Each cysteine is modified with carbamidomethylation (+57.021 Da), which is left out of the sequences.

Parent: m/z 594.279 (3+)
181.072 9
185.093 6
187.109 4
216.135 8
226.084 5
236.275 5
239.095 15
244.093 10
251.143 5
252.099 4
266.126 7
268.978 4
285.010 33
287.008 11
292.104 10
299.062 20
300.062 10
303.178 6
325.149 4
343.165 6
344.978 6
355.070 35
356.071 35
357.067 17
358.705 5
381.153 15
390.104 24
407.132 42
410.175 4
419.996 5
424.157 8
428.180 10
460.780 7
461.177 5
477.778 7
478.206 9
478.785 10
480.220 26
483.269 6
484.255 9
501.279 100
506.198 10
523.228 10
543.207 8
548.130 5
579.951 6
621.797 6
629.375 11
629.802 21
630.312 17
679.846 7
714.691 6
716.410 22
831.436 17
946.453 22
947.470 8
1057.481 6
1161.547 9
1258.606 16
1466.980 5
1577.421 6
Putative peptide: [Carbamyl]-HQDVPSQDDSKPTQR, 0.90
Modified residues: carbamylation on the N-terminus | Molecular formula: C71H113N25O29 | Calculated mass: 1779.8136 Da | Backbone bonds with an ion: 10 of 14 | Observed mass: 1779.815 Da
Peaks accounted for: b1 at 181.072, internal-PS at 185.093, internal-SK at 216.135, internal-QD at 244.093, y4^2 at 251.143, b2-NH3 at 292.104, y2 at 303.178, y6^2 at 358.705, b3-NH3 at 407.132, b3 at 424.157, internal-PSQD at 428.180, y4-H2O at 483.269, y4-NH3 at 484.255, y4 at 501.279, b4-NH3 at 506.198, b4 at 523.228, internal-PSQDD at 543.207, y5 at 629.375, y11^2 at 629.802, y6 at 716.410, y7 at 831.436, y8 at 946.453, y9-NH3 at 1057.481, y10 at 1161.547, y11 at 1258.606

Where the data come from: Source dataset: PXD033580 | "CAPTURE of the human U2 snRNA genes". Sampled organism(s): Homo sapiens. Experimental condition: strain: HEK293 stably expressing dCas9BAP and BirA; material: crosslinked chromatin; treatment: no guide (dCas9 alone); extract: streptavidin pull-down of biotinylated dCas9 (CAPTURE). Digested with trypsin. MS/MS on Q Exactive, fragmentation by HCD.